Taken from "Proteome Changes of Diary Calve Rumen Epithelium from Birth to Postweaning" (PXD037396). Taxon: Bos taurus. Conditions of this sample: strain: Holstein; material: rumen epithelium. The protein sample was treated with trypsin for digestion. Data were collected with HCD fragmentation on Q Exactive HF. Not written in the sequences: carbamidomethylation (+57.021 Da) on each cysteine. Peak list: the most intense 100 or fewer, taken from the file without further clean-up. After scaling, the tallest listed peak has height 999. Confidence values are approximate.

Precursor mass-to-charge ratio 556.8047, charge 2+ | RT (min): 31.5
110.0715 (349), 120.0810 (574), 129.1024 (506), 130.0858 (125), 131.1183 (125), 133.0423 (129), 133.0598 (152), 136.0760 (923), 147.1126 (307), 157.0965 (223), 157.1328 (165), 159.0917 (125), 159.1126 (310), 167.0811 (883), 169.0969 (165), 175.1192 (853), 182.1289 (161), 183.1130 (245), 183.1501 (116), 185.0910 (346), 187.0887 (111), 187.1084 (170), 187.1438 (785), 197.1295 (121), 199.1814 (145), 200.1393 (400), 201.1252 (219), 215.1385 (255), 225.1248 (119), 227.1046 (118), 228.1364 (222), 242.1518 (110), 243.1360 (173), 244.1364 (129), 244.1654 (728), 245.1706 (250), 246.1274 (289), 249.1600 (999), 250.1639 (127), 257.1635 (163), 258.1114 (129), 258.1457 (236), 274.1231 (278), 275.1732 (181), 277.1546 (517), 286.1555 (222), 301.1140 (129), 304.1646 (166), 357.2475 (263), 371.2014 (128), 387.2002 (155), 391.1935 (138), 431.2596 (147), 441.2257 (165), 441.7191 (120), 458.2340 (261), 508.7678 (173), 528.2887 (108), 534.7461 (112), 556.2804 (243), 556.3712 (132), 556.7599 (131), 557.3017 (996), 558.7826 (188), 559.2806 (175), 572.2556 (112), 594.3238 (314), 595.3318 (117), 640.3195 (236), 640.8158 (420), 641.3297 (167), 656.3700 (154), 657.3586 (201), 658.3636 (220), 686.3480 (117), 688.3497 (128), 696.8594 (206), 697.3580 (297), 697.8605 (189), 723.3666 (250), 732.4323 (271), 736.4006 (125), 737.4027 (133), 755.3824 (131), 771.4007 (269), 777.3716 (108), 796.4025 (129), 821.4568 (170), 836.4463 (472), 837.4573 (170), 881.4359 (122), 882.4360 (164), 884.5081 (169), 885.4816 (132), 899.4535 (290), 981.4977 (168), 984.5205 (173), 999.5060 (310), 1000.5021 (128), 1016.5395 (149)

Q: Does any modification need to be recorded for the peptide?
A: No, there is none to report.

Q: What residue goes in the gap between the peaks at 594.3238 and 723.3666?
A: The peaks are 129.0428 apart, matching glutamate (E) with residue mass 129.0426.

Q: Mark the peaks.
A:
y(1) +K: 147.1126
y(2) +Q: 275.1732
y(4) +GV: 431.2596
y(5) +Y: 594.3238
y(6) +E: 723.3666
y(7) +L: 836.4463
y(8) +Y: 999.5060
b(2) +LY: 277.1546
y(1)-H2O: 129.1024
y(1)-NH3: 130.0858
y(2)-NH3: 258.1457
y(8)-H2O: 981.4977
a(2): 249.1600
immonium Y: 136.0760
a(2) 13C: 250.1639
y(5) 13C: 595.3318
y(7) 13C: 837.4573
y(8) 13C: 1000.5021

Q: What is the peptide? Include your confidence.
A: LYLEYGVQK
Match probability: 99%
Also possible: none

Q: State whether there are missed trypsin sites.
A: None.

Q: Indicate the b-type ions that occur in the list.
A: b2.